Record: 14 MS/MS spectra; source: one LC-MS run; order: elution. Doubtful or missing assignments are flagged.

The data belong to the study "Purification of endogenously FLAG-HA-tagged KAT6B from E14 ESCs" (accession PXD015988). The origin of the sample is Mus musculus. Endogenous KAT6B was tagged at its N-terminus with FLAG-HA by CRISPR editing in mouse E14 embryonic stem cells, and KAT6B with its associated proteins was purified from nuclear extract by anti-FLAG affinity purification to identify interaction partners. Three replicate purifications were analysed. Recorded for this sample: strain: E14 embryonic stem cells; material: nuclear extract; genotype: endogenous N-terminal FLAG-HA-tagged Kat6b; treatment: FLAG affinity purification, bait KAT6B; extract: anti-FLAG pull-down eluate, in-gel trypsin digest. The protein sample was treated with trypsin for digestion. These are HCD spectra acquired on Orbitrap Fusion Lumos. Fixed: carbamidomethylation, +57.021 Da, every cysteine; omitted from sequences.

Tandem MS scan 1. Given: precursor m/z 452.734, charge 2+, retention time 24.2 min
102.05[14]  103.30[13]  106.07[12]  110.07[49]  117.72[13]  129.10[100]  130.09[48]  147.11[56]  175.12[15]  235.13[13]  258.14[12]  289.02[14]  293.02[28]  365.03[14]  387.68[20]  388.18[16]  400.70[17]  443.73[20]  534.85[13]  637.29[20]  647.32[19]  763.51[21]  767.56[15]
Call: KEIEEEK
Reliability: 40%
Runners-up: KELEEEK, probability 40%
Peak assignments for the leading candidate:
102.05: E immonium
129.10: y1-18
130.09: y1-17
147.11: y1
258.14: b2
388.18: y3-17
443.73: parent-18^2+
647.32: y5

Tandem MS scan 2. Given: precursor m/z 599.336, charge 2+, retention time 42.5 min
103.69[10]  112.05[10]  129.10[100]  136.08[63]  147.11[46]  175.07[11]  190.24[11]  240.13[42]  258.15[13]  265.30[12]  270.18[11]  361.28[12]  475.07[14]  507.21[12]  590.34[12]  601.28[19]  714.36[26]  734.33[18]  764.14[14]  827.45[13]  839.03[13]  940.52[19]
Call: EKLILGHMEK
Reliability: 99%
Chemical formula: C53H92N14O15S; Share of listed intensity explained: 58%; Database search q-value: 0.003
Peak assignments:
129.10: y1-18
147.11: y1
240.13: b2-18
258.15: b2
590.34: parent-18^2+
601.28: y5
714.36: y6
827.45: y7
940.52: y8

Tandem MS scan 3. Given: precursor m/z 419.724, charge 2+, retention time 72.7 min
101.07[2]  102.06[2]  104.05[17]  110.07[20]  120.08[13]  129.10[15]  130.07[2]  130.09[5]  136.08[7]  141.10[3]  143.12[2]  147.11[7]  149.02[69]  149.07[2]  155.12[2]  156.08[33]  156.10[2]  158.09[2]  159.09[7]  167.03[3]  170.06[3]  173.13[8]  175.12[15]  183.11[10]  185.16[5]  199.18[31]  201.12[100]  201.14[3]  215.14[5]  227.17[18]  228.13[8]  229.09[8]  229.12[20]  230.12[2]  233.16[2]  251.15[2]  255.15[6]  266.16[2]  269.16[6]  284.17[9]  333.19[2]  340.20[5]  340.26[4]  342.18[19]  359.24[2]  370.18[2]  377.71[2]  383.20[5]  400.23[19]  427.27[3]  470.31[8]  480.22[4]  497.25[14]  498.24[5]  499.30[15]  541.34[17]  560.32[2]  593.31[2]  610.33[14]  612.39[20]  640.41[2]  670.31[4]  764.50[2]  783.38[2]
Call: DLLNNIH
Reliability: 99%
Chemical formula: C36H59N11O12; Share of listed intensity explained: 37%; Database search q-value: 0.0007
Peak assignments:
110.07: H immonium
156.08: y1
201.12: a2
229.12: b2
251.15: y2-18
269.16: y2
342.18: LNN internal
383.20: y3
480.22: y4-17
497.25: y4
593.31: y5-17
610.33: y5

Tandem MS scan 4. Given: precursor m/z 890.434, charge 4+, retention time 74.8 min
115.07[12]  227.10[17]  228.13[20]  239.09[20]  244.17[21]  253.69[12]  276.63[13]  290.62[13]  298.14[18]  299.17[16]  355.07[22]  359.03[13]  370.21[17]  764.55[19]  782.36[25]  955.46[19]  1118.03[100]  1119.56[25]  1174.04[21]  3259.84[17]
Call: INAAVASPEAASNQPEAASTHPVTTSTPEDLEQPK
Reliability: 60%
Peak assignments:
227.10: PE internal
228.13: b2
244.17: y2
298.14: PEA internal
299.17: b3
370.21: b4
955.46: y8
1118.03: y21^2+

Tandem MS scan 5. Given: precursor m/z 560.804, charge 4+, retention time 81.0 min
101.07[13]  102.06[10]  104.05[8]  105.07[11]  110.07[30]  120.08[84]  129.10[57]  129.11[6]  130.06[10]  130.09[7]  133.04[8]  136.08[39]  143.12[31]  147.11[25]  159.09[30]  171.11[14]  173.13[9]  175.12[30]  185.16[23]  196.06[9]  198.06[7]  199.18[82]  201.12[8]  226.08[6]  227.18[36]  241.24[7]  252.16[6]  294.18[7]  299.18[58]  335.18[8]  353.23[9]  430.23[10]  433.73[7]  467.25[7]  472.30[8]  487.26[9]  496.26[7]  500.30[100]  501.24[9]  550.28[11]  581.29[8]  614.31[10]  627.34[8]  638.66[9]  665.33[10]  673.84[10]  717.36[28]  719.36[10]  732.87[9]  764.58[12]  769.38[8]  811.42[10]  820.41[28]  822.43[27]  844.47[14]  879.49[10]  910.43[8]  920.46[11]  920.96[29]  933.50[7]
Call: RPVFPPLSGDQLLTGKEETR
Reliability: 90%
Chemical formula: C99H162N28O31; Share of listed intensity explained: 39%; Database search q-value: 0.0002
Peak assignments:
101.07: Q immonium
102.06: E immonium
120.08: F immonium
175.12: y1
299.18: b5^2+
353.23: b3
467.25: y8^2+
472.30: a4
500.30: b4
665.33: y12-17^2+
673.84: y12^2+
717.36: y13^2+
719.36: y6
820.41: y7
822.43: y15^2+
933.50: y8

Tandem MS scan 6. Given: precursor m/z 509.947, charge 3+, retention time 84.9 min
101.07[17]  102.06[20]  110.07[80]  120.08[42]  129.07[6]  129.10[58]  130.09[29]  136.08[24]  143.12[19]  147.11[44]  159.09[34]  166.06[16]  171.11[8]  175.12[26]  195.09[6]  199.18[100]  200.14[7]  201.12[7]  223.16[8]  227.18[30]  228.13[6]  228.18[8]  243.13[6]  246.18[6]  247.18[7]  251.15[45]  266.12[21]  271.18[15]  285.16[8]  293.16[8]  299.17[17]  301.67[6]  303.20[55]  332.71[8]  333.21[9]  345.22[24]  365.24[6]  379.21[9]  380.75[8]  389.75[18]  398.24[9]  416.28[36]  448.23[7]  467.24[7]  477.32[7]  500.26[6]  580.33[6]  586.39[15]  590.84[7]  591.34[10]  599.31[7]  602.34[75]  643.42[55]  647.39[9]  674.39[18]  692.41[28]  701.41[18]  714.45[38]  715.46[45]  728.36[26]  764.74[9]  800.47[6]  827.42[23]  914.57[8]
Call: AKGDGAVEVVWAGLR
Reliability: 99%
Chemical formula: C68H110N20O20; Share of listed intensity explained: 26%; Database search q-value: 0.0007
Peak assignments:
102.06: E immonium
120.08: b3-18^2+
159.09: W immonium
175.12: y1
200.14: b2
228.13: GAV internal
271.18: y2-17
293.16: y5-17^2+
301.67: y5^2+
345.22: y3
599.31: b7
602.34: y5
701.41: y6
728.36: b8
800.47: y7
827.42: b9

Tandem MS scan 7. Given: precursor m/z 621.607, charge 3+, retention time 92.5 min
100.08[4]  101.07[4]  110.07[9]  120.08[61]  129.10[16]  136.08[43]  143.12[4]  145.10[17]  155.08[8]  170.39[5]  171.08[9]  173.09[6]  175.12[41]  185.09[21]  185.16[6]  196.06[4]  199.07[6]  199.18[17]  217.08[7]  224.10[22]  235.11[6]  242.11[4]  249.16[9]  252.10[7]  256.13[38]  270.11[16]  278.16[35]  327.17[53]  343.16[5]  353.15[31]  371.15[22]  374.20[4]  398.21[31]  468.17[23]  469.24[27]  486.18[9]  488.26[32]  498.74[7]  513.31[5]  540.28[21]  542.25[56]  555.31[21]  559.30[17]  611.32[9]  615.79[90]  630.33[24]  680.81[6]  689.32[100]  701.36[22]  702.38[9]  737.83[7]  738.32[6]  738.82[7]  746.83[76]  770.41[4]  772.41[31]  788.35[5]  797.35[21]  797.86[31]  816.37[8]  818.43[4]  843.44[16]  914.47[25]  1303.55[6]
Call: (pyro)-QSATDFFSYYDSHRR
Reliability: 99%
Chemical formula: C83H111N23O27; Share of listed intensity explained: 63%; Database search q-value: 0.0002
Peak assignments:
101.07: Q immonium
110.07: H immonium
120.08: F immonium
136.08: Y immonium
145.10: AT-28 internal
155.08: AT-18 internal
171.08: a2
173.09: AT internal
175.12: y1
199.07: b2
217.08: TD internal
235.11: FS internal
242.11: a3
252.10: b3-18
270.11: b3
278.16: y4^2+
343.16: a4
353.15: b4-18
371.15: b4
468.17: b5-18
486.18: b5
498.74: y7^2+
542.25: y8^2+
555.31: y4
615.79: y9^2+
680.81: y10-17^2+
689.32: y10^2+
737.83: y11-18^2+
738.32: y11-17^2+
738.82: y11-17^2+ isotope
746.83: y11^2+
788.35: y12-18^2+
797.35: y12^2+
797.86: y12^2+ isotope
816.37: y6-17

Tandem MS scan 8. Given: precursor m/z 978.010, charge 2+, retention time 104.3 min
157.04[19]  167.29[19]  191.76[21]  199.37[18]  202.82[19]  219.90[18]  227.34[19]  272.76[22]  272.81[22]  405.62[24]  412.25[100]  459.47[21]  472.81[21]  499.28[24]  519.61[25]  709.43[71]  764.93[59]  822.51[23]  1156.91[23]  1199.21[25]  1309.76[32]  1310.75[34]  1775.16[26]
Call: LDSENSPYLNLPISPPAK
Reliability: 90%
Chemical formula: C88H139N21O29; Share of listed intensity explained: 42%; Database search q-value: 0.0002
Peak assignments:
412.25: y4
499.28: y5
709.43: y7
822.51: y8
1309.76: y12
1310.75: y12 isotope

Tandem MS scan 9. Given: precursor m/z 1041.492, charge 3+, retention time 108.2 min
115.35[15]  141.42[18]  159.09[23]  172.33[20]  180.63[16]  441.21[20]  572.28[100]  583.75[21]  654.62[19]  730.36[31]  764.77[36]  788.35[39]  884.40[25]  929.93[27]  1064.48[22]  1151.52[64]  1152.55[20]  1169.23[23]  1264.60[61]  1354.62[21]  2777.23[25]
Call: LLHHNDPEVLADSCWAISYLTDGPNER
Reliability: 60%
Peak assignments:
159.09: W immonium
572.28: y5
730.36: b6
788.35: y7
884.40: y8-17
929.93: b16^2+
1064.48: y9
1151.52: y10
1264.60: y11

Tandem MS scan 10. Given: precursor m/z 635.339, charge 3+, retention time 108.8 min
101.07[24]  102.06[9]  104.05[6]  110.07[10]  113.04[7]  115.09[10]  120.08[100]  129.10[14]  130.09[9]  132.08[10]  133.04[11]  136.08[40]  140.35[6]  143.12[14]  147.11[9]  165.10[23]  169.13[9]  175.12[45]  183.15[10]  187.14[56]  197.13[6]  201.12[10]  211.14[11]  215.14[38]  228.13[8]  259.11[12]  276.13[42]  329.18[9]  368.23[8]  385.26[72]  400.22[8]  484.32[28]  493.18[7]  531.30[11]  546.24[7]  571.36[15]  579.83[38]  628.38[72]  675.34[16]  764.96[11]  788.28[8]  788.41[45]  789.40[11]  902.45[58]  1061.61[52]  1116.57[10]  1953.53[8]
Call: FQASQLLTLNCGSVPLR
Reliability: 99%
Chemical formula: C83H138N24O25S; Share of listed intensity explained: 68%; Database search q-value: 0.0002
Peak assignments:
101.07: Q immonium
120.08: F immonium
133.04: C(cam) immonium
169.13: VP-28 internal
175.12: y1
183.15: PL-28 internal
187.14: LT-28 internal
197.13: VP internal
211.14: PL internal
215.14: LT internal
228.13: LN internal
259.11: b2-17
276.13: b2
329.18: SQL internal
368.23: y3-17
385.26: y3
400.22: ASQL internal
484.32: y4
571.36: y5
628.38: y6
675.34: b6
788.41: y7
902.45: y8
1116.57: y10

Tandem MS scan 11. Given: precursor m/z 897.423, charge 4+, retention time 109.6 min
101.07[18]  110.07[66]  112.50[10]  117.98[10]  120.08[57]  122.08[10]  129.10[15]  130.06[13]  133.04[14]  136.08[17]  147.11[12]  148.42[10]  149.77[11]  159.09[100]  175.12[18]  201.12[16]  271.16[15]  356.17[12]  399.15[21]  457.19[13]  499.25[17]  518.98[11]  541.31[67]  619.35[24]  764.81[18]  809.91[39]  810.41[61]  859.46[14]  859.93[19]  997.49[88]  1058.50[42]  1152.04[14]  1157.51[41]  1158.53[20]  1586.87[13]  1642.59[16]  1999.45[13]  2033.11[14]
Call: AFHLFCLRPALYEVPDGEWQCPACQPPTAR
Reliability: 90%
Chemical formula: C161H236N44O44S3; Share of listed intensity explained: 71%; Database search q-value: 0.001
Peak assignments:
101.07: Q immonium
110.07: H immonium
120.08: F immonium
133.04: C(cam) immonium
136.08: Y immonium
159.09: W immonium
175.12: y1
271.16: y5^2+
356.17: b3
399.15: PDGE internal
499.25: y9^2+
541.31: y5
809.91: b13^2+
810.41: b13^2+ isotope
859.46: b14^2+
997.49: y9
1058.50: b18^2+
1157.51: y10

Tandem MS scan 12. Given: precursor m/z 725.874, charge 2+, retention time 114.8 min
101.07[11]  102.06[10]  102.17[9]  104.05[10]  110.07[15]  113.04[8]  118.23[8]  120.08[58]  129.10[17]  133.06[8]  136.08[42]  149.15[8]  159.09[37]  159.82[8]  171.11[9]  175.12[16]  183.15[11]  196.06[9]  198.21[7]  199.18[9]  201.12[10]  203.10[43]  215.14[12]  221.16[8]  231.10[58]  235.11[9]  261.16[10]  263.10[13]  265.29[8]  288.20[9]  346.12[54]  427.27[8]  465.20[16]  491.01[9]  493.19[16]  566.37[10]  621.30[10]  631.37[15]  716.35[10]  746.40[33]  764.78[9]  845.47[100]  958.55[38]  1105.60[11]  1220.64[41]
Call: TEDFIVDTLELR
Reliability: 99%
Chemical formula: C64H103N15O23; Share of listed intensity explained: 63%; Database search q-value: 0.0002
Peak assignments:
102.06: E immonium
120.08: F immonium
175.12: y1
203.10: a2
215.14: TL internal
231.10: b2
235.11: DF-28 internal
261.16: FI internal
263.10: DF internal
288.20: y2
346.12: b3
465.20: a4
493.19: b4
631.37: y5
746.40: y6
845.47: y7
958.55: y8
1220.64: y10

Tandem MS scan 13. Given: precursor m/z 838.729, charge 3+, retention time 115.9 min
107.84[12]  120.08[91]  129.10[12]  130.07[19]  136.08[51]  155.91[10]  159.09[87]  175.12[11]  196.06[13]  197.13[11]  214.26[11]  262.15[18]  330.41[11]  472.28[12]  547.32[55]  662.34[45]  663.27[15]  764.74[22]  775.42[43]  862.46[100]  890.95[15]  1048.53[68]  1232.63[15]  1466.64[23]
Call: SGESLHNCSYFALWSLDSVVSR
Reliability: 90%
Chemical formula: C110H164N30O36S; Share of listed intensity explained: 77%; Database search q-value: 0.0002
Peak assignments:
120.08: F immonium
136.08: Y immonium
159.09: W immonium
175.12: y1
262.15: y2
547.32: y5
662.34: y6
775.42: y7
862.46: y8
1048.53: y9
1466.64: b13

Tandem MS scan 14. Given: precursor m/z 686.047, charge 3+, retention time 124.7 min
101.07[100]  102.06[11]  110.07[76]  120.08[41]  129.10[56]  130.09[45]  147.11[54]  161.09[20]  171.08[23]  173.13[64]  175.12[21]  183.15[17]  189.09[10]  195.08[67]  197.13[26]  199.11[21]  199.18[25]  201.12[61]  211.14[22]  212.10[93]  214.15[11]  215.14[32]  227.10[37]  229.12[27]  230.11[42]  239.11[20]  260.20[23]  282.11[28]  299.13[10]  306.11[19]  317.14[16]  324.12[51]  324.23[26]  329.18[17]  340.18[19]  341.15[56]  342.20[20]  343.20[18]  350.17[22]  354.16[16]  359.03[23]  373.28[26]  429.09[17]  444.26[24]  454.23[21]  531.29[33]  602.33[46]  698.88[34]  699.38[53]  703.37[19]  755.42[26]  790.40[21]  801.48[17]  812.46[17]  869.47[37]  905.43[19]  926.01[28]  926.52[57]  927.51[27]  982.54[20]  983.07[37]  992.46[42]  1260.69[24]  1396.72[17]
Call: SLQPLLISVLSDSTASPTAR
Reliability: 99%
Chemical formula: C89H154N24O31; Share of listed intensity explained: 23%; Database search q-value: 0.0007
Peak assignments:
101.07: Q immonium
173.13: a2
175.12: y1
201.12: b2
329.18: b3
444.26: y4
531.29: y5
602.33: y6
703.37: y7
790.40: y8
905.43: y9
992.46: y10